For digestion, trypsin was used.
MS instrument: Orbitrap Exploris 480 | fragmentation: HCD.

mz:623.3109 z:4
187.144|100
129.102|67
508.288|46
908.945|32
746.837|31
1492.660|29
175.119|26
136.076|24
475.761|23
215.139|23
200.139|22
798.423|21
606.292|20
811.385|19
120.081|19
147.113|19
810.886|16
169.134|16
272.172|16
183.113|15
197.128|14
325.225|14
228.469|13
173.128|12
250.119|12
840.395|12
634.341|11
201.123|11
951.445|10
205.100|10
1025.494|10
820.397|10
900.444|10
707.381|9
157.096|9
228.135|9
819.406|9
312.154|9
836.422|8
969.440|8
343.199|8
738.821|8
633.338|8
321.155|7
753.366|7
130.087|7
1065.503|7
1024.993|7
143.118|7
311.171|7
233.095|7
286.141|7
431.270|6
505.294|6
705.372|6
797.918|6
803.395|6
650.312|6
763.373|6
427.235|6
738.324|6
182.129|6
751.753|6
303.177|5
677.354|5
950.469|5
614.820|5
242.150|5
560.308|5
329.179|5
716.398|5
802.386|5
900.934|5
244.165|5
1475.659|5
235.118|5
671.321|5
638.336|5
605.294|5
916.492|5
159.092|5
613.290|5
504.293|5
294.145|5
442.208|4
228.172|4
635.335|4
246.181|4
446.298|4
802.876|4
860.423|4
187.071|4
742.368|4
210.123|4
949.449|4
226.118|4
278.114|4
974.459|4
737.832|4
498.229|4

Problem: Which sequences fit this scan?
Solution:
1. TLQVTMPVKPTNDNDEFEKQR: confident

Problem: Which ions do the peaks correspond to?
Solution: {"120.081": "immonium F", "175.119": "y1", "187.144": "a2", "197.128": "b2-H2O", "215.139": "b2", "303.177": "y2", "311.171": "QVT-H2O internal", "325.225": "PVK internal", "329.179": "QVT internal", "343.199": "b3", "431.270": "y3", "498.229": "y12+++", "560.308": "y4", "606.292": "y15+++", "707.381": "y5", "737.832": "y12-H2O++", "738.324": "y12-NH3++", "738.821": "y12-NH3++ isotope", "746.837": "y12++", "802.386": "y13-NH3++", "810.886": "y13++", "811.385": "y13++ isotope", "819.406": "y6-NH3", "836.422": "y6", "860.423": "y14++", "900.444": "y15-NH3++", "908.945": "y15++", "951.445": "y7", "974.459": "y16++", "1024.993": "y17++", "1025.494": "y17++ isotope", "1065.503": "y8", "1475.659": "y12-NH3", "1492.660": "y12"}

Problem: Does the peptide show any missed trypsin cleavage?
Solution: 1 in total, after K19.

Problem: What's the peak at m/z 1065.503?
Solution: m/z 1065.503 represents y8, namely the last 8 residues (NDEFEKQR), charge 1+.